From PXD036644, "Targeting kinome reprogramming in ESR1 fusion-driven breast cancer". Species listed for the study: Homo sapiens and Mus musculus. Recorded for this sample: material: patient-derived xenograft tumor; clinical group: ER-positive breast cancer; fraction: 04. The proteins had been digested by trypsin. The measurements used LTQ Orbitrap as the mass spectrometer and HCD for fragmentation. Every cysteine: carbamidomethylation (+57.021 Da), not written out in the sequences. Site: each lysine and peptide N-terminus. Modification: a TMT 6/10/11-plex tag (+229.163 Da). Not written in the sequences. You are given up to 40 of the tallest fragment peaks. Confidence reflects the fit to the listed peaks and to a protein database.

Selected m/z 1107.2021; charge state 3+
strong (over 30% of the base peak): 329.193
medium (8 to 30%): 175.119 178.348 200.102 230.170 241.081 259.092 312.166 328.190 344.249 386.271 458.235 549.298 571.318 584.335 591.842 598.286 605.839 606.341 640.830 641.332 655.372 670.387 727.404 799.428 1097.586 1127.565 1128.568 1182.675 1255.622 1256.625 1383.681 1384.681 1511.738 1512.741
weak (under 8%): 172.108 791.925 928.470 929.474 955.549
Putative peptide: RES[Phospho]AASGLGGLLEEEGAGAGAAQEEVLEPGR
Confidence: high
Modified residues: phosphorylation on S3
Molecular formula: C132[13C]4H225N39[15N]O54P
Calculated monoisotopic mass: 3318.5932 Da
Precursor error: -2.6 ppm
Matched intensity: 84%
Backbone bonds with an ion: 13 of 30
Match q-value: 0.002
Organism: Homo sapiens
Identified fragments: 172.108 (int(AQ-CO)), 175.119 (y1+), 200.102 (int(AQ)), 230.170 (whole tag), 241.081 (int(EE-H2O)), 259.092 (int(EE)), 312.166 (y3-NH3+), 328.190 (b4-H3PO4++), 329.193 (y3+), 386.271 (b1+), 458.235 (y4+), 549.298 (b10-H3PO4++), 571.318 (y5+), 584.335 (b3-H3PO4+), 598.286 (b10++), 605.839 (b11-H3PO4++), 606.341 (b11-H3PO4++ iso1), 655.372 (b4-H3PO4+), 670.387 (y6+), 799.428 (y7+), 928.470 (y8+), 929.474 (y8+ iso1), 1097.586 (b10-H3PO4+), 1127.565 (y10+), 1128.568 (y10+ iso1), 1255.622 (y12+), 1256.625 (y12+ iso1), 1383.681 (y14+), 1384.681 (y14+ iso1), 1511.738 (y16+), 1512.741 (y16+ iso1)